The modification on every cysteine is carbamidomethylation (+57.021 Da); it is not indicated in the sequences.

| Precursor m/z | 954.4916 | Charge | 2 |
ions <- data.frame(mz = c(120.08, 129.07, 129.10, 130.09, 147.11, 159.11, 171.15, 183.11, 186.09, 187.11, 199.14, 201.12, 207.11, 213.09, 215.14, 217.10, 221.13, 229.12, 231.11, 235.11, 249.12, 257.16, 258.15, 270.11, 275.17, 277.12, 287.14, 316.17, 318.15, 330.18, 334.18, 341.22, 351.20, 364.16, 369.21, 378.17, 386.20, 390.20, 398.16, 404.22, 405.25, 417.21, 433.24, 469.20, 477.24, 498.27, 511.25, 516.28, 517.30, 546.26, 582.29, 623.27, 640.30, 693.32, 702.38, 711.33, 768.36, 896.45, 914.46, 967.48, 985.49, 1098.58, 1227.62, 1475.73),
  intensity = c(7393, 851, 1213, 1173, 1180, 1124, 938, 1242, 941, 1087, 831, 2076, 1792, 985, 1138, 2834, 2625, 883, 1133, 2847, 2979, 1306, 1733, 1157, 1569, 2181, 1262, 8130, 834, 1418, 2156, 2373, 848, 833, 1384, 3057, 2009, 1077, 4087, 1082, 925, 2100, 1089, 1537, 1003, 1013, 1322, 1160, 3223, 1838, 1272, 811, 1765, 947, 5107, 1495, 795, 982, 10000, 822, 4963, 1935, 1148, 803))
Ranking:
1. FSVVTFEIAPDGQLEQK | very high, 99%
PTMs: none; Molecular formula: C87H134N20O28; Calculated monoisotopic mass: 1906.9676 Da; Mass error: +0.5 ppm; Intensity explained: 81%; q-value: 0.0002; Protein's organism: Proteus mirabilis; Measured neutral mass: 1906.969 Da; Stretches of unproven order: F1-S2, T5-F6, P10-D11, G12-Q13
Interpreted peaks: 147.11 [y1 +K], 275.17 [y2 +Q], 404.22 [y3 +E], 517.30 [y4 +L], 702.38 [y6 +GQ], 914.46 [y8 +PD], 985.49 [y9 +A], 1098.58 [y10 +I], 1227.62 [y11 +E], 1475.73 [y13 +TF], 235.11 [b2 +FS], 334.18 [b3 +V], 433.24 [b4 +V], 129.10 [y1-H2O], 130.09 [y1-NH3], 257.16 [y2-H2O], 258.15 [y2-NH3], 386.20 [y3-H2O], 896.45 [y8-H2O], 967.48 [y9-H2O], 217.10 [b2-H2O], 316.17 [b3-H2O], 516.28 [b5-H2O], 207.11 [a2], 405.25 [a4], 159.11 [internal-SV-CO], 171.15 [internal-VV-CO], 183.11 [internal-VT-H2O], 186.09 [internal-GQ], 187.11 [internal-SV], 199.14 [internal-VV], 201.12 [internal-VT], 213.09 [internal-PD], 221.13 [internal-TF-CO], 231.11 [internal-TF-H2O], 249.12 [internal-TF], 270.11 [internal-PDG], 277.12 [internal-FE], 378.17 [internal-TFE], 390.20 [internal-FEI], 398.16 [internal-PDGQ], 477.24 [internal-VTFE], 511.25 [internal-PDGQL], 640.30 [internal-PDGQLE], 120.08 [immonium F]

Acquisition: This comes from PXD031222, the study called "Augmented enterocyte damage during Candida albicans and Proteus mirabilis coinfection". The study's record names Candida albicans and Proteus mirabilis HI4320. Recorded for this sample: strain: HI4320; medium: KBM cell culture medium; treatment: none (unconditioned medium); time: 5 h. Peptides were produced with trypsin as the protease. Instrument used: Q Exactive HF.